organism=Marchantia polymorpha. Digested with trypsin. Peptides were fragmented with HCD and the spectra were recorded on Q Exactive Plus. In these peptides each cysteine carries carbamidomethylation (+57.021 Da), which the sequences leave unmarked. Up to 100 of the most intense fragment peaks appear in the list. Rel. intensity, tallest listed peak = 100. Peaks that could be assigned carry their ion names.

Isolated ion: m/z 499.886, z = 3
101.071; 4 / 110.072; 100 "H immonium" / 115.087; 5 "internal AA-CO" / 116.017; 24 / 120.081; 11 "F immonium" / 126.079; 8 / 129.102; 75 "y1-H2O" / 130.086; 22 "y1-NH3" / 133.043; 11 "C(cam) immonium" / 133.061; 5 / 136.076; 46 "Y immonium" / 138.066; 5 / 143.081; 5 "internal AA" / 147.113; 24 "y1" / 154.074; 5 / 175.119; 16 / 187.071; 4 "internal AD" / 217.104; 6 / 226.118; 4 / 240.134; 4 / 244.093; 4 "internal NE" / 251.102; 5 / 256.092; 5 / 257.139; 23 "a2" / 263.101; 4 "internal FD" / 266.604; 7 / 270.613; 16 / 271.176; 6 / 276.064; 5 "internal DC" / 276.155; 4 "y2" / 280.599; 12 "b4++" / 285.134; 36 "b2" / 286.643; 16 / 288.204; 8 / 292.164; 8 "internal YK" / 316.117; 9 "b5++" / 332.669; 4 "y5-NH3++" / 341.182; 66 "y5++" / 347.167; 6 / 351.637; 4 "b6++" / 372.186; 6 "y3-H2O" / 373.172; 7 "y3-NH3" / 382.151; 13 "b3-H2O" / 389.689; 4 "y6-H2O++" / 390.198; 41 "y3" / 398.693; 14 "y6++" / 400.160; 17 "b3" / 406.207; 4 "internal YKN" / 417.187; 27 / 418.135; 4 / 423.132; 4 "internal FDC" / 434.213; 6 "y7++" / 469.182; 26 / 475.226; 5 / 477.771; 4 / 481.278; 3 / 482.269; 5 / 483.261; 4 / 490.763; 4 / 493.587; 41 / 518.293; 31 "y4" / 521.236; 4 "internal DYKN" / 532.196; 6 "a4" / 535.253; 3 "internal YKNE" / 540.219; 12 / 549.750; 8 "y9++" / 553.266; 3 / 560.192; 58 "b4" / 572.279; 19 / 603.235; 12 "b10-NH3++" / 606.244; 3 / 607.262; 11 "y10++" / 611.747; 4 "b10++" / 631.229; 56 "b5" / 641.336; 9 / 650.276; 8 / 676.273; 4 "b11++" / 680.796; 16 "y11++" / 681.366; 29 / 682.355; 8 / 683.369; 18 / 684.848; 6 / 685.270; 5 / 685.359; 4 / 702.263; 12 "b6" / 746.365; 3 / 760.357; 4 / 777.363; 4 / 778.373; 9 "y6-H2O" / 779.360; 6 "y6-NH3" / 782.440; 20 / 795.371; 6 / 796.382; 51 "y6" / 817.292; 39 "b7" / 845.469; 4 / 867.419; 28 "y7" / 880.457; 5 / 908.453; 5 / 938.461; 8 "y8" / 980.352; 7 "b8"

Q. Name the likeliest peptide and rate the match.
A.
- HFDCAADYKNEK - firm
Likely interfering peptide: QSAQRPGSLPQGDR/3 at m/z 499.59, with y1 at 175.119; y3 at 347.167; y4 at 475.226; y5 at 572.279; y6 at 685.359